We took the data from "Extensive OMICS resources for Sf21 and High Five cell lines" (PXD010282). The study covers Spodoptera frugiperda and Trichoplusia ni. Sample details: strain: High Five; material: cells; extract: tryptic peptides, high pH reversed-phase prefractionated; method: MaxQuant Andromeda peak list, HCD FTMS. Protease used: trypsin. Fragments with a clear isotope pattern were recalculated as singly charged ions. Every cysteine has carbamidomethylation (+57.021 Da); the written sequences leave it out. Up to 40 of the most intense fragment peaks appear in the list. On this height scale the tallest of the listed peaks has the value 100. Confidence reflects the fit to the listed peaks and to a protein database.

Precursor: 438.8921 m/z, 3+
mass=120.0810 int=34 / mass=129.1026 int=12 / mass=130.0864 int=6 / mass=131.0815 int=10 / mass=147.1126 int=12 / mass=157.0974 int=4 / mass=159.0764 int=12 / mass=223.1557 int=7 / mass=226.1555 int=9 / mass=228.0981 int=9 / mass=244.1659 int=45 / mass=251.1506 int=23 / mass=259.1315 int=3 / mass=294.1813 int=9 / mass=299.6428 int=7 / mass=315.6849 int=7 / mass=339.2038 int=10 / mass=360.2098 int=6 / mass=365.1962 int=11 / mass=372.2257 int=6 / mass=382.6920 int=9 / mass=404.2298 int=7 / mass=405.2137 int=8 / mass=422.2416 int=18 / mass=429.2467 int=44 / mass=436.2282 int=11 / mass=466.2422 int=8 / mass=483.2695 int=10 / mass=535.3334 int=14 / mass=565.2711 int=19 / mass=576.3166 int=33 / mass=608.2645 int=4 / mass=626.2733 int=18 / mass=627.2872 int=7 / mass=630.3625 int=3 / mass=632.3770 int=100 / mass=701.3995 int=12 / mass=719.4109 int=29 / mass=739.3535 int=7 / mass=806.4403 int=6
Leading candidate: IHNTCLFGGAPK
Confidence: 0.99
Other possibilities: none
Modifications: only the fixed ones
Elemental formula: C58H91N17O16S
Precursor mass error: -0.4 ppm
Matched intensity: 46%
Order not shown by the fragments: I1-H2, G9-A10
Assigned peaks:
120.0810	immonium F
129.1026	y1-H2O
130.0864	y1-NH3
147.1126	y1
223.1557	a2
226.1555	y2-H2O
244.1659	y2
251.1506	b2
365.1962	b3
372.2257	y4
429.2467	y5
466.2422	b4
576.3166	y6
608.2645	b5-H2O
626.2733	b5
739.3535	b6